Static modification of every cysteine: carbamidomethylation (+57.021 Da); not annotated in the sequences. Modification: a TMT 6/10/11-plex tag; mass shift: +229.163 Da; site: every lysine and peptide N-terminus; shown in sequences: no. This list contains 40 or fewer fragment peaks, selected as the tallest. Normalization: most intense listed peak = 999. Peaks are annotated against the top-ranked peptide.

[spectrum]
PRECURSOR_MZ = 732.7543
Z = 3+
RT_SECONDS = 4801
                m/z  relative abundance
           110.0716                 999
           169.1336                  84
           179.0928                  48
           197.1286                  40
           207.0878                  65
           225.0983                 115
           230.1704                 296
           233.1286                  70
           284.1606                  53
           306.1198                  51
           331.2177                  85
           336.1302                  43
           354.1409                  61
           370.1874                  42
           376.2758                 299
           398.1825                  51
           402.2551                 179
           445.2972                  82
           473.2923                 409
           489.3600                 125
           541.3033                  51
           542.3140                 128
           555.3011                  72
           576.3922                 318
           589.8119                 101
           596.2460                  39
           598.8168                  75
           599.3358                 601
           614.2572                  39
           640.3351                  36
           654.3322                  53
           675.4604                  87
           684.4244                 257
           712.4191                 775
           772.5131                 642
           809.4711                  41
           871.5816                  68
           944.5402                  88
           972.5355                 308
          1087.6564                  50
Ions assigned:
y1+ +K: 376.2758
y2+ +L: 489.3600
y3+ +S: 576.3922
y4+ +V: 675.4604
y5+ +P: 772.5131
y6+ +V: 871.5816
y8+ +SE: 1087.6564
b1+ +T: 331.2177
b2+ +A: 402.2551
b3+ +A: 473.2923
b4+ +S[Dehydrated]: 542.3140
b5+ +G: 599.3358
b6+ +I: 712.4191
b7+ +P: 809.4711
b8+ +Y: 972.5355
b9++ +H: 555.3011
b10++ +S: 598.8168
b10-H2O++: 589.8119
b11-H2O++: 654.3322
a3+: 445.2972
a6+: 684.4244
a8+: 944.5402
int VP-CO: 169.1336
int VP: 197.1286
int HS-H2O: 207.0878
int HS: 225.0983
int PVS: 284.1606
int HSE-H2O: 336.1302
int HSE: 354.1409
int PYH: 398.1825
int PYHSE: 614.2572
imm(H): 110.0716
intact tag: 230.1704
Proposed sequence: TAAS[Dehydrated]GIPYHSEVPVSLK (0.90)
Modified residues: dehydration on S4
Calculated mass: 2195.2356 Da
Precursor error: +2.5 ppm
Intensity explained: 95%
Backbone bonds with an ion: 16 of 16
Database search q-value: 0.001
Taxon: Homo sapiens
Order not fixed by the main ion series: none

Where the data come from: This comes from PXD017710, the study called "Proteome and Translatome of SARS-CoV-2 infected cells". The sample derives from Homo sapiens. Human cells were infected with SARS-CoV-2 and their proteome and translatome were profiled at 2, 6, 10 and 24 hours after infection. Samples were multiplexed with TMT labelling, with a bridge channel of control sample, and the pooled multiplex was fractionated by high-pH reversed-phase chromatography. Methanol/chloroform precipitation, urea lysis, LysC/trypsin digestion, C18 SepPak desalting, TMT labelling, pooling, high-pH reversed-phase fractionation (8 fractions); Q Exactive HF. Recorded for this sample: run type: fraction series; material: cells; fraction: 7. The protease here was trypsin. The mass spectrometer used was Q Exactive HF, with HCD as the fragmentation method.